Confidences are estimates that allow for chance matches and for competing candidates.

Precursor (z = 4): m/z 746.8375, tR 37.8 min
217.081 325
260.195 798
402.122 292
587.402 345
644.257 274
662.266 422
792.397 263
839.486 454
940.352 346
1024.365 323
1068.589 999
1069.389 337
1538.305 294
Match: ESDGKYYDEWENDDGITQHDITLLK 0.60
Precursor neutral mass: 2983.321 Da
What each peak is:
217.081 325 b(2)
260.195 798 y(2)
402.122 292 int(NDDG)
587.402 345 y(5)
644.257 274 none
662.266 422 b(6)-H2O
792.397 263 none
839.486 454 y(7)
940.352 346 b(8)-H2O
1024.365 323 none
1068.589 999 y(9)
1069.389 337 b(9)-H2O
1538.305 294 none

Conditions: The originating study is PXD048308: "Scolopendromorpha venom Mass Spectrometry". Experimental condition: organism: Hemiscolopendra marginata; material: whole venom; extract: tryptic digest with spiked E. coli protein standards. Digested with trypsin. Spectrometer: Q Exactive HF.